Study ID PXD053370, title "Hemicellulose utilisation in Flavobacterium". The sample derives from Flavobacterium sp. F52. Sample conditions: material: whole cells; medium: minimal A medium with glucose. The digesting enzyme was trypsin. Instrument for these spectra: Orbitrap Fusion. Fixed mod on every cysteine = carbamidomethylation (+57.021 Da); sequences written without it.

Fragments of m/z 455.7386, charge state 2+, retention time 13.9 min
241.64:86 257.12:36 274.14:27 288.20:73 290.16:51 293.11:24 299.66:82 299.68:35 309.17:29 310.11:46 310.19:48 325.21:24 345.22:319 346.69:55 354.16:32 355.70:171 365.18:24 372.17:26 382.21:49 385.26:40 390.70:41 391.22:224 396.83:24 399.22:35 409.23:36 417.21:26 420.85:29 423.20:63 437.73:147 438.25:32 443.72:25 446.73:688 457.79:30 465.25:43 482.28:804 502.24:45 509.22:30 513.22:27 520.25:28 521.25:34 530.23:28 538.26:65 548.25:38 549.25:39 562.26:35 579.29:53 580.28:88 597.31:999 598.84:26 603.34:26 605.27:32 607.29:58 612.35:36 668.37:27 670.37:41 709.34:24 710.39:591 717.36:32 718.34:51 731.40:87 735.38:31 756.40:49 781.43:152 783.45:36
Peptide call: EALDHGLR
ID confidence: probable, 85%
Lower-ranked matches: EAIDHGLR - unlikely, 15%
I/L variants: identical fragment masses.
Formula: C38H63N13O13; Mass error: -4.6 ppm; Explained intensity: 73%; Measured neutral mass: 909.463 Da; Residues whose order the peaks leave open: L7-R8
Annotation for the first candidate: y(4)^2+ at 241.64; y(2) at 288.20; internal DHG at 310.11; y(3) at 345.22; y(6)-18^2+ at 346.69; y(6)^2+ at 355.70; y(7)-18^2+ at 382.21; y(7)^2+ at 391.22; internal LDHG at 423.20; precursor-18^2+ at 446.73; y(4)-17 at 465.25; y(4) at 482.28; b(5)-18 at 548.25; y(5)-18 at 579.29; y(5)-17 at 580.28; y(5) at 597.31; b(6)-18 at 605.27; y(6) at 710.39; b(7)-18 at 718.34; y(7) at 781.43